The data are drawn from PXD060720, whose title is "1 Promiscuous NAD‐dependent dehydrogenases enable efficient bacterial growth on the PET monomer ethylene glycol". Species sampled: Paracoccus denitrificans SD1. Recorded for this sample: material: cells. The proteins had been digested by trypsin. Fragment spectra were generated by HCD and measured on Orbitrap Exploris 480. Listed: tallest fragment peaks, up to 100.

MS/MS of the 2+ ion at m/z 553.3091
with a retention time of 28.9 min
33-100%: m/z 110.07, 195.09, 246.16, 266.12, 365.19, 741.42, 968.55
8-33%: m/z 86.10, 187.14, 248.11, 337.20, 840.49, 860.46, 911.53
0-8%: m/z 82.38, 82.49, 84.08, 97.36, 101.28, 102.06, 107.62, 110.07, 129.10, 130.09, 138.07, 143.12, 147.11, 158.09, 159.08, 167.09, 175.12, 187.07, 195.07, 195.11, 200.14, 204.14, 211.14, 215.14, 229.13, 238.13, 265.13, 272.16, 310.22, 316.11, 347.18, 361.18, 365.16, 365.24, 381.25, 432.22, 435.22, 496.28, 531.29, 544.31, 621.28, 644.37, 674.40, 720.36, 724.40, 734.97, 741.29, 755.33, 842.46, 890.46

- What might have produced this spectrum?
  #1 HGAVPLVADAR, very high

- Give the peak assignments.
  Imm-H = 110.07; y(7) = 741.42; y(2) = 246.16; b(4) = 365.19; b(3) = 266.12; y(10) = 968.55; b(2) = 195.09; a(4) = 337.20; y(9) = 911.53; b(3)-H2O = 248.11; y(8) = 840.49; Imm-L/I = 86.10; b(9) = 860.46; y(1) = 175.12; a(2) = 167.09; p-H2O^2+ = 544.31; int. PLVAD = 496.28; y(7)-NH3 = 724.40; b(7) = 674.40; y(5) = 531.29; int. AD = 187.07; int. AVPL = 381.25; b(9)-H2O = 842.46; y(6) = 644.37; y(2)-NH3 = 229.13; y(1)-NH3 = 158.09; y(4) = 432.22; y(3) = 361.18; b(4)-H2O = 347.18; int. PL = 211.14; int. AD-CO = 159.08; a(3) = 238.13

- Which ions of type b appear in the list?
  b2, b3, b4, b7 and b9.